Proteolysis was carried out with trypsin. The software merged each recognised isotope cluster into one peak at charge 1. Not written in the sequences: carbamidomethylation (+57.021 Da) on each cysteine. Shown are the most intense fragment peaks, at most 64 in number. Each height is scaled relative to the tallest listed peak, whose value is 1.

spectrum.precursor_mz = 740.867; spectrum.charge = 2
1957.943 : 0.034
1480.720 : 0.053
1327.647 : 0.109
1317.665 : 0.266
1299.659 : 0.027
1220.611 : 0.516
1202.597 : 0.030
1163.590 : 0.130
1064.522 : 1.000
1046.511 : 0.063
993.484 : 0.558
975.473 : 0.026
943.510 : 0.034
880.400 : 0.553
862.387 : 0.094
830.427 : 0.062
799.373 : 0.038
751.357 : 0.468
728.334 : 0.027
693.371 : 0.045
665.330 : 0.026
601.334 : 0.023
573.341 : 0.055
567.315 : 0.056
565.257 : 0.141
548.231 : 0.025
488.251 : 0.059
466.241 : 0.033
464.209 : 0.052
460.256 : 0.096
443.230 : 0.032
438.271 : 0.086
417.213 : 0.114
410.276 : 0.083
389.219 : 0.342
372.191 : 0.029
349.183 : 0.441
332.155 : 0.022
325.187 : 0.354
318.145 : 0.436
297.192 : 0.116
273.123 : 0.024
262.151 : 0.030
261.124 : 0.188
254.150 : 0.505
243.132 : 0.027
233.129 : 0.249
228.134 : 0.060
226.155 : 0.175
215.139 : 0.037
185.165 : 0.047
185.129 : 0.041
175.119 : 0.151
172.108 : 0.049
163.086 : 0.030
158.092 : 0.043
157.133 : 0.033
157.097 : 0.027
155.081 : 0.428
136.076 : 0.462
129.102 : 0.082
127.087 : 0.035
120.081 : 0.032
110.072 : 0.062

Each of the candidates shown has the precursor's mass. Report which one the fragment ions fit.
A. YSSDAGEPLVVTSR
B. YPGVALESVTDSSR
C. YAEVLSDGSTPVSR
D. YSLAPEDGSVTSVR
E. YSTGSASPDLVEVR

The answer is B, YPGVALESVTDSSR. Matches (b and y ions) = 3 for A, 17 for B, 3 for C, 3 for D and 2 for E.

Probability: 99%
Assignments: PG-CO internal 127.087, GV-CO internal 129.102, Imm-Y 136.076, PG internal 155.081, GV internal 157.097, AL-CO internal 157.133, y1-NH3 158.092, y1 175.119, AL internal 185.129, LE-CO internal 215.139, GVA internal 228.134, a2 233.129, LE internal 243.132, PGV internal 254.150, b2 261.124, y2 262.151, b3 318.145, PGVA internal 325.187, y3-NH3 332.155, y3 349.183, a4 389.219, b4 417.213, PGVAL internal 438.271, a5 460.256, y4 464.209, b5 488.251, y5-NH3 548.231, y5 565.257, PGVALE internal 567.315, a6 573.341, b6 601.334, y7 751.357, y8-H2O 862.387, y8 880.400, y9-H2O 975.473, y9 993.484, y10-H2O 1046.511, y10 1064.522, y11 1163.590, y12-H2O 1202.597, y12 1220.611, y13-H2O 1299.659, y13 1317.665, prec 1480.720